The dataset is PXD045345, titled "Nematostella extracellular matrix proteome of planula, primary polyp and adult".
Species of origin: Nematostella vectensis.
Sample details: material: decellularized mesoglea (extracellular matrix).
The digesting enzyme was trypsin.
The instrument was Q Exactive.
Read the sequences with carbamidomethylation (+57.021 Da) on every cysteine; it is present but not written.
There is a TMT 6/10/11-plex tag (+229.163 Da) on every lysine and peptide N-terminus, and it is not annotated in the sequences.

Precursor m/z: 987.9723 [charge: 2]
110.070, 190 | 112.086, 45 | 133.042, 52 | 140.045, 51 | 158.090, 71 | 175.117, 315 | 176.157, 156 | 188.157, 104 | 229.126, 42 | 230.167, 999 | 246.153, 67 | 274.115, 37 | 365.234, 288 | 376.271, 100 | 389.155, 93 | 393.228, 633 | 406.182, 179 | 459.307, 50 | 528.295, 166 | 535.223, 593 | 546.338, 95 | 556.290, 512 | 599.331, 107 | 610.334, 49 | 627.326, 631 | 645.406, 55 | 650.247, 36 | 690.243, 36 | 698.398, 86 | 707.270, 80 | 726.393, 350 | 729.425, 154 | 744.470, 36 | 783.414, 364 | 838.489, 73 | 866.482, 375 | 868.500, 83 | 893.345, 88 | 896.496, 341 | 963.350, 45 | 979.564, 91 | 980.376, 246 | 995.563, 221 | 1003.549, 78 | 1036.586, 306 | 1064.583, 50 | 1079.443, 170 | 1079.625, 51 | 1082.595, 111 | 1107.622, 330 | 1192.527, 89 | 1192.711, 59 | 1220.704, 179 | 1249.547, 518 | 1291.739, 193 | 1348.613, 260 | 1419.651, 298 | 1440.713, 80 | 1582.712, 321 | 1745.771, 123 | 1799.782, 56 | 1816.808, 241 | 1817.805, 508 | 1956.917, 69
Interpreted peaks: 112.086 = imm(R-NH3), 133.042 = imm(C(cam)), 158.090 = y1-NH3, 175.117 = y1, 229.126 = y2-NH3, 230.167 = tag ion, 246.153 = y2, 274.115 = internal-SW, 365.234 = a1, 389.155 = y3-NH3, 393.228 = b1, 406.182 = y3, 528.295 = a2, 535.223 = y4, 556.290 = b2, 599.331 = a3, 627.326 = b3, 650.247 = y5, 690.243 = y6-NH3, 698.398 = a4, 707.270 = y6, 726.393 = b4, 783.414 = b5, 868.500 = a6, 893.345 = y7, 896.496 = b6, 963.350 = y8-NH3, 980.376 = y8, 995.563 = b7, 1064.583 = b8-H2O, 1079.443 = y9, 1082.595 = b8, 1192.527 = y10, 1249.547 = y11, 1348.613 = y12, 1419.651 = y13, 1440.713 = b11, 1582.712 = y14
Peptide: YYAVGLVSWGDECAR
Probability correct: 0.90
Alternative assignments: none
Mods: only the fixed ones
Calculated mass: 1973.9508 Da
Precursor error: -10.5 ppm
Backbone bonds with an ion: 14 of 14
Protein: Peptidase S1 domain-containing protein (NEMVEDRAFT_v1g111870, A7SB63)
Organism: Nematostella vectensis
Observed mass: 1973.930 Da
Order not shown by the fragments: none